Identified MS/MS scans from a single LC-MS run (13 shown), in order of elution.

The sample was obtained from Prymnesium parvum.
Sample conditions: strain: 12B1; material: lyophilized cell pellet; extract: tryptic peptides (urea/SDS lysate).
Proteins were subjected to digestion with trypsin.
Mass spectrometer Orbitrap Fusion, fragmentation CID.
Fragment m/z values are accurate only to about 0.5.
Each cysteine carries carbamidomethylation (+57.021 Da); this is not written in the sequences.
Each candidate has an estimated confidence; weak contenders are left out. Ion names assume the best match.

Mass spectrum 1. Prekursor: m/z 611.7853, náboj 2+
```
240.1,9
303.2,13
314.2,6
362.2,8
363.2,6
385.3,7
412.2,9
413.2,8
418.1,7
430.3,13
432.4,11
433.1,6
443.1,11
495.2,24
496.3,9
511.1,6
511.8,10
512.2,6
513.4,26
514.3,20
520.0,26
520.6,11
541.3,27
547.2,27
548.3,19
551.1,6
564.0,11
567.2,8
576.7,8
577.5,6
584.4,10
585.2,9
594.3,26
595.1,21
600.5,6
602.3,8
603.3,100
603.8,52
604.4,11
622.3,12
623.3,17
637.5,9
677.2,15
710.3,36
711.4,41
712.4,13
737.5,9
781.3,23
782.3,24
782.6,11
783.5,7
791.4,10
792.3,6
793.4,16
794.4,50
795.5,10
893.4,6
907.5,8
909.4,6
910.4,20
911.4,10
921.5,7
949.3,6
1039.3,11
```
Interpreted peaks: y2 at 303.2, b3 at 314.2, b5-H2O at 495.2, b5 at 513.4, y4 at 547.2, y5 at 710.3, y6 at 781.3, b7 at 791.4, b7 M+1 at 792.3, y7 at 909.4
What it could be:
1. ALEQAYDEQR (99%)

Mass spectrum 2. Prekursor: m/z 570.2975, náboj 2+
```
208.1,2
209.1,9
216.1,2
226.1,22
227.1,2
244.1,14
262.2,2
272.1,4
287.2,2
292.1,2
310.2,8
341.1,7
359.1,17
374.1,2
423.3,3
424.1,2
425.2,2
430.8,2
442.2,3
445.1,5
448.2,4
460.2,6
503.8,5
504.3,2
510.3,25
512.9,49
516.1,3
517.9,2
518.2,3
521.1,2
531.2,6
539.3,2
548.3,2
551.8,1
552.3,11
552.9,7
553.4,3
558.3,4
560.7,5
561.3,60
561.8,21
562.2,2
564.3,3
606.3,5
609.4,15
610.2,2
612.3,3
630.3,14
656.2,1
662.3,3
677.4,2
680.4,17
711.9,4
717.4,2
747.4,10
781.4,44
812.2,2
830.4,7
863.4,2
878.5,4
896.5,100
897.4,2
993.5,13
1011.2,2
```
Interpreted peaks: a2 at 216.1, b2-H2O at 226.1, b2 at 244.1, y2 at 310.2, b3-H2O at 341.1, b3 at 359.1, y3 at 423.3, b4-H2O at 442.2, b4 at 460.2, y4 at 510.3, y9++ at 512.9, b5 at 531.2, p-H2O++ at 561.3, y5 at 609.4, y5 M+1 at 610.2, b6-H2O at 612.3, b6 at 630.3, y6-H2O at 662.3, y6 at 680.4, b7 at 717.4, y7 at 781.4, b8 at 830.4, y8-H2O at 878.5, y8 at 896.5, y8 M+1 at 897.4, b9 at 993.5
What it could be:
1. DKDTAVSLYK (99%)

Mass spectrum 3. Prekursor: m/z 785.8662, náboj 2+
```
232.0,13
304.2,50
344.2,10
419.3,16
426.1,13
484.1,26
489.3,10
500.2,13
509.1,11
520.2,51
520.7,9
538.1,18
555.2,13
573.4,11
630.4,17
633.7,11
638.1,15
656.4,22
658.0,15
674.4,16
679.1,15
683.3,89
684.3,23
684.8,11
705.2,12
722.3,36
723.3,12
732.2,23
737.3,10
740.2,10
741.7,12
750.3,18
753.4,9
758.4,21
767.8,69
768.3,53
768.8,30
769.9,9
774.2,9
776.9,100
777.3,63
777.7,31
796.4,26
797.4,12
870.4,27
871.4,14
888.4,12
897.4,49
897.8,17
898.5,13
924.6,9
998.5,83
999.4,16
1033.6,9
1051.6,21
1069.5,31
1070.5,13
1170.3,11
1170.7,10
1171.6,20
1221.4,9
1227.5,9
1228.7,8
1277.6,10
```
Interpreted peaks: y2 at 304.2, b4 at 344.2, y3 at 419.3, b6-H2O at 484.1, y4 at 520.2, b7-H2O at 555.2, b8-H2O at 656.4, b8 at 674.4, y5 at 683.3, y5 M+1 at 684.3, b9-NH3 at 758.4, p-H2O++ at 776.9, y6 at 796.4, y6 M+1 at 797.4, b10-H2O at 870.4, b10 at 888.4, y7 at 897.4, y8 at 998.5, y8 M+1 at 999.4, b11 at 1051.6, y9 at 1069.5, y9 M+1 at 1070.5, y10 at 1170.7, y11 at 1227.5, y11 M+1 at 1228.7
What it could be:
1. AGSQGTATTIYTDER (99%)

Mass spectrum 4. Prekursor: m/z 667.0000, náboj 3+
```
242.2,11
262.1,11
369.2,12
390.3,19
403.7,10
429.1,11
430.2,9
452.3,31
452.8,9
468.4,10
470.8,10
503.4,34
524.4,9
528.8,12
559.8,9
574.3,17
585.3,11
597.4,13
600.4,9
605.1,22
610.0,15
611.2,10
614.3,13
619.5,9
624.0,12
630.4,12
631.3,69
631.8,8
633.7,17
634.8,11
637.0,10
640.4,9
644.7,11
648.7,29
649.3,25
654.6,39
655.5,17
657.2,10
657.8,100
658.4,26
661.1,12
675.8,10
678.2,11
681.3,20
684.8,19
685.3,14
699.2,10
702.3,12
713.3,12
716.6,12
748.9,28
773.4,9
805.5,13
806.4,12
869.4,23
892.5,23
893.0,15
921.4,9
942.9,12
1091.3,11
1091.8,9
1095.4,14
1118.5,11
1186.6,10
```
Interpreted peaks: y2 at 262.1, y3 at 390.3, y4 at 503.4, y5 at 574.3, b12++ or y12++ at 585.3, b13++ or y6-NH3 at 614.3, y6 at 631.3, b14++ at 649.3, p-H2O+++ at 661.1, b15++ at 684.8, y7 at 702.3, b16++ at 713.3, b17++ at 748.9, y8 at 773.4, b18++ at 805.5, b19++ at 869.4
What it could be:
1. ATGYHAAASPLEGAAGAIQSR (90%)

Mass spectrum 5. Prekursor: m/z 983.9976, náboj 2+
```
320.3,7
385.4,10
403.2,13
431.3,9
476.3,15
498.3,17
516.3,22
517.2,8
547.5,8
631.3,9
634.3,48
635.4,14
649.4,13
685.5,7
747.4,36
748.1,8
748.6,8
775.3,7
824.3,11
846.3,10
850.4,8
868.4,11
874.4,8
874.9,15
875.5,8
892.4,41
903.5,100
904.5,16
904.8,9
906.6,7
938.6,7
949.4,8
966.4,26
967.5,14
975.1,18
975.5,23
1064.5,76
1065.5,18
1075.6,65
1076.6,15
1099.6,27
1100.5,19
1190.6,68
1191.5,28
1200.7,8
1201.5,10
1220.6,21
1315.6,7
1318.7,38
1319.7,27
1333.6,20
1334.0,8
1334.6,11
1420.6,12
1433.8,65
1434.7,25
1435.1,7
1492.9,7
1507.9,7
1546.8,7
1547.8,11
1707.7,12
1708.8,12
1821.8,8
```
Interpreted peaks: b3 at 320.3, b4-H2O at 403.2, y4 at 476.3, b5-H2O at 516.3, b5-H2O M+1 at 517.2, y5 at 547.5, b6-H2O at 631.3, y6 at 634.3, y6 M+1 at 635.4, b6 at 649.4, y7 at 747.4, b8-H2O at 874.4, y17++ at 874.9, b8 at 892.4, y9 at 903.5, y9 M+1 at 904.5, b9 at 949.4, p-H2O++ at 975.1, b10 at 1064.5, b10 M+1 at 1065.5, y11 at 1075.6, y11 M+1 at 1076.6, y12 at 1190.6, y12 M+1 at 1191.5, b12 at 1220.6, b13-H2O at 1315.6, y13 at 1318.7, y13 M+1 at 1319.7, b13 at 1333.6, b14 at 1420.6, y14 at 1433.8, y14 M+1 at 1434.7, y15 at 1546.8, b17 at 1707.7, b17 M+1 at 1708.8
What it could be:
1. AFTTIDKDGDGVISASELK (99%)

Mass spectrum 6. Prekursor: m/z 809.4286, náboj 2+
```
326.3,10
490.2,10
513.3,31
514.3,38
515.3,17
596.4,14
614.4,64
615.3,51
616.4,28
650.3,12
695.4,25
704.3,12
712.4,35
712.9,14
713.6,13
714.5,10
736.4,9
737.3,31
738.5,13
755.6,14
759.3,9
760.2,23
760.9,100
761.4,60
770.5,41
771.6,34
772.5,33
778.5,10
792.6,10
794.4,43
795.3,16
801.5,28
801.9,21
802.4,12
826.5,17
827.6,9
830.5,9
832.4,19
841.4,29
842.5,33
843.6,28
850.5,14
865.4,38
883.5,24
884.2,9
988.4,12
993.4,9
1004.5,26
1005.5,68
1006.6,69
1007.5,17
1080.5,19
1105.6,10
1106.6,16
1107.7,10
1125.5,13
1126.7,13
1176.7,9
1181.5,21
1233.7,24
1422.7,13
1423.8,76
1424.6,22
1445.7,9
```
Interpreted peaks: y5 at 513.3, y6-H2O or b7-H2O at 596.4, y6 or b7 at 614.4, y7-H2O at 695.4, y8 at 770.5, b9-H2O at 830.5, y9 at 841.4, y10 or b11 at 1004.5, b12 at 1105.6
What it could be:
1. TEGVGGLYAGVTPAVAR (90%)

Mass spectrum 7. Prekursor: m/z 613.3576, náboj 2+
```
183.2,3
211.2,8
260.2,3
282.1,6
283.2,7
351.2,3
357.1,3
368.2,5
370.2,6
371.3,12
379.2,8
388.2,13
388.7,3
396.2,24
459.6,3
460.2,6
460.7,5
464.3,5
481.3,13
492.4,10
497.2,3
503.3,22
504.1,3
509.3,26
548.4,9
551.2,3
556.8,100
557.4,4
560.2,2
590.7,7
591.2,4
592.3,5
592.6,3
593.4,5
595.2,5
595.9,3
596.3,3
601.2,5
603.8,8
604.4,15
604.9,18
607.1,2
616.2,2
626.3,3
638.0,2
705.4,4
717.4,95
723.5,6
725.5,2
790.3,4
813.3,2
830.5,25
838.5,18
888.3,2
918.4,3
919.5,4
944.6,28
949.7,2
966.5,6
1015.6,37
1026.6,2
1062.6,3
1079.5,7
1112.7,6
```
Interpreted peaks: a2 at 183.2, b2 at 211.2, y2 at 260.2, b3 at 282.1, a4 at 368.2, y3-H2O at 370.2, y3-NH3 at 371.3, b4-NH3 at 379.2, y3 at 388.2, b4 at 396.2, a5 at 481.3, b5-NH3 at 492.4, y4 at 503.3, y4 M+1 at 504.1, b5 at 509.3, y10++ at 556.8, b6-H2O at 592.3, p-H2O++ at 604.4, b7-H2O at 705.4, y6 at 717.4, b7 at 723.5, y7 at 830.5, b8 at 838.5, y8 at 944.6, b9 at 966.5, y9 at 1015.6, b10-NH3 at 1062.6, b10 at 1079.5, y10 at 1112.7
What it could be:
1. LPANITIDQLK (99%)

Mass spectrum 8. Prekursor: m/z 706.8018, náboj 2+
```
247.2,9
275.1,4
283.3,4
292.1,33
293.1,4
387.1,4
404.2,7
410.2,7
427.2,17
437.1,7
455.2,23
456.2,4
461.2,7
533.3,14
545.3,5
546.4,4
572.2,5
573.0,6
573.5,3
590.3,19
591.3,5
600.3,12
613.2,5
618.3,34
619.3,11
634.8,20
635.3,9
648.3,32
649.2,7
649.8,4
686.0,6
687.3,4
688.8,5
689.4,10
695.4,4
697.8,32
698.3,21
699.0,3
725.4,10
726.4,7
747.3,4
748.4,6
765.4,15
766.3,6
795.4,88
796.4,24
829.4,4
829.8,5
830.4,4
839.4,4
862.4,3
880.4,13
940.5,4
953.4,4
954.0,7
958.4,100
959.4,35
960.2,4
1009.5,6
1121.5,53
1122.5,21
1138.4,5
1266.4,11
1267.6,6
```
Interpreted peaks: b3 at 292.1, y3-NH3 at 387.1, y3 at 404.2, a4 at 427.2, b4-H2O at 437.1, b4 at 455.2, b4 M+1 at 456.2, y4 at 533.3, a5 at 590.3, b5-H2O at 600.3, b5 at 618.3, b5 M+1 at 619.3, y9++ at 634.8, y5 at 648.3, y5 M+1 at 649.2, p-H2O++ at 697.8, b6-H2O at 747.3, b6 at 765.4, b6 M+1 at 766.3, y6 at 795.4, y6 M+1 at 796.4, b7-H2O at 862.4, b7 at 880.4, y7-H2O at 940.5, y7 at 958.4, y7 M+1 at 959.4, b8 at 1009.5, y8 at 1121.5, y8 M+1 at 1122.5, b9 at 1138.4, b10 at 1266.4, b10 M+1 at 1267.6
What it could be:
1. SGFYYFDEEQK (99%)

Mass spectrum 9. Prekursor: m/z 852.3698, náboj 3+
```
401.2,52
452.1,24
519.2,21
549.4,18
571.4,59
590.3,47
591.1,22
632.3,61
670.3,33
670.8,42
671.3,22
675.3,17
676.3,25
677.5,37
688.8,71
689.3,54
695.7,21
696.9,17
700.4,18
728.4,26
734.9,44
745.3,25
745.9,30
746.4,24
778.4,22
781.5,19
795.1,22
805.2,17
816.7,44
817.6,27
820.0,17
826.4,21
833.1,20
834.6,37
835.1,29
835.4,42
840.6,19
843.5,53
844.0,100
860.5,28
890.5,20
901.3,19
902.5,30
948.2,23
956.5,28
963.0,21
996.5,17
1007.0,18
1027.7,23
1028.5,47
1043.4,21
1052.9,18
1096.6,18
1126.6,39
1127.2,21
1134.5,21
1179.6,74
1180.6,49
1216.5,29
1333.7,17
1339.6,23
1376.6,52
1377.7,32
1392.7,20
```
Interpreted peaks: y11++ at 590.3, b6 at 632.3, y12++ at 670.8, b12++ at 688.8, b13-H2O++ at 728.4, y13++ at 734.9, y7 at 778.4, y8 at 835.4, b9 at 901.3, y11 at 1179.6, y11 M+1 at 1180.6, b11 at 1216.5, y12 at 1339.6, b12 at 1376.6, b12 M+1 at 1377.7
What it could be:
1. GGDM(+15.99)VRPGDWECPSCGLNVFASK (90%)

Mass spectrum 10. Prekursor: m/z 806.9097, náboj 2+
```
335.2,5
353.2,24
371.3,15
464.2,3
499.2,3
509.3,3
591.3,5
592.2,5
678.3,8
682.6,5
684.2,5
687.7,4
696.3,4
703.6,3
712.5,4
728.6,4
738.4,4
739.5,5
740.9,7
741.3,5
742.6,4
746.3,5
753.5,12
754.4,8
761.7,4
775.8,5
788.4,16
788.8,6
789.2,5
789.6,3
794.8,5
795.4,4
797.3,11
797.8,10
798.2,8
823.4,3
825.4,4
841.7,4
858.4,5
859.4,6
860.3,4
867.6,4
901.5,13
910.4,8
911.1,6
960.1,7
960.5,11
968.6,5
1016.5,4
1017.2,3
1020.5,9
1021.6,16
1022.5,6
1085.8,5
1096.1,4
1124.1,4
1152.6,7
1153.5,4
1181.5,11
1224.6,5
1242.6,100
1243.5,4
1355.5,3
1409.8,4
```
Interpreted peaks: b3-H2O at 353.2, b3 at 371.3, y12++ at 678.3, b6 at 712.5, y13++ at 742.6, y7 at 788.4, p-H2O++ at 797.8, b7 at 825.4, y8 at 901.5, y9 at 1016.5, y11-H2O at 1224.6, y11 at 1242.6, y11 M+1 at 1243.5
What it could be:
1. (+42.01)-SKLPEDLPWSEAAK (90%)

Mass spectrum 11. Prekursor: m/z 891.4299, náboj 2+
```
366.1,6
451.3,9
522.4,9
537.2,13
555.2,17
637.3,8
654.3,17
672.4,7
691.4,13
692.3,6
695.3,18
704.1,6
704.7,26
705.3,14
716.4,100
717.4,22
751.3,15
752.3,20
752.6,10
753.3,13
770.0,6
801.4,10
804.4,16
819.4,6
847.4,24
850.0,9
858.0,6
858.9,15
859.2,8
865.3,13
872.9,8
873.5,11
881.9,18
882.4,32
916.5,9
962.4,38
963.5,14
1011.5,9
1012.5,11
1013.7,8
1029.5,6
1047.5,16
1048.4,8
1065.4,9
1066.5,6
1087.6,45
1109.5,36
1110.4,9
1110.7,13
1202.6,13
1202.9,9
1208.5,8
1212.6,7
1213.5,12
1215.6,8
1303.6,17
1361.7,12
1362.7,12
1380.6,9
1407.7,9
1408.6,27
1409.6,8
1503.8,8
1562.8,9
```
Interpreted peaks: b3 at 366.1, a4 at 451.3, y7 at 691.4, y7 M+1 at 692.3, b6 at 695.3, y15++ at 752.6, y8 at 804.4, p-H2O++ at 882.4, y11 at 1087.6, y12 at 1202.6, y13 at 1303.6, y15 at 1503.8
What it could be:
1. FMSLTDPSVLGEGETAK (90%)

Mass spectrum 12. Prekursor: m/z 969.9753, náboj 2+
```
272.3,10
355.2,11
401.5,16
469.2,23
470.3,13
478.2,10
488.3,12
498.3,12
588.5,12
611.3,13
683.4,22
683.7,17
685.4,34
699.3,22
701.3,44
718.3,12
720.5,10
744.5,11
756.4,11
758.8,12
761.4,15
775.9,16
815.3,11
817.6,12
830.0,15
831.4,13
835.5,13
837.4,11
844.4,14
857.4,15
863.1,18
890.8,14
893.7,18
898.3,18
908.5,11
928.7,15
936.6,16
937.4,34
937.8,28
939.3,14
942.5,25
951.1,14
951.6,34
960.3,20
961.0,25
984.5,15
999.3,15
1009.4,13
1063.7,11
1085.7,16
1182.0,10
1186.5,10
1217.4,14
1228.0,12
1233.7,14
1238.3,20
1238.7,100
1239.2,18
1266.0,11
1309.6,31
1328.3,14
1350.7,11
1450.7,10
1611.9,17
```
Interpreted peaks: b4-H2O at 469.2, b5 at 588.5, b6-H2O at 683.4, y7 at 685.4, b6 at 701.3, y8 at 756.4, y9 at 942.5, p-H2O++ at 961.0, y12 at 1238.7
What it could be:
1. DEELTLPAQWAGPQNAAK (90%)

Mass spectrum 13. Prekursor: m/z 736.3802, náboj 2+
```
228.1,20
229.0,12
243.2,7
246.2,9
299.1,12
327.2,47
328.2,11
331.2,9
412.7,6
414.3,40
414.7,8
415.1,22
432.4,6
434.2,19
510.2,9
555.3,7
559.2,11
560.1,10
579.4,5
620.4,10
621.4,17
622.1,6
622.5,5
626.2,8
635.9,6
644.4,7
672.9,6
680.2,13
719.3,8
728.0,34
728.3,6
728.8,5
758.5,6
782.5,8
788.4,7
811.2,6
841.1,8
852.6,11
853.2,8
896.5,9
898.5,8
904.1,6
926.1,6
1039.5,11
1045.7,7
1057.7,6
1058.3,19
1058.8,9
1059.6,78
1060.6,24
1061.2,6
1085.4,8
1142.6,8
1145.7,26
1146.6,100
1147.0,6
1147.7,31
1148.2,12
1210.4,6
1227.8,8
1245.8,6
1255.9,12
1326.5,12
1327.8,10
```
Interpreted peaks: b2 at 228.1, y2 at 246.2, a3 at 299.1, b3 at 327.2, b4 at 414.3, y4 at 434.2, y5 at 620.4, b6 at 626.2, y12++ at 680.2, b8 at 852.6, y9 at 1058.8, y10 at 1145.7, y11-NH3 at 1227.8
What it could be:
1. (+42.01)-ANVSPDLLWGMVK (99%)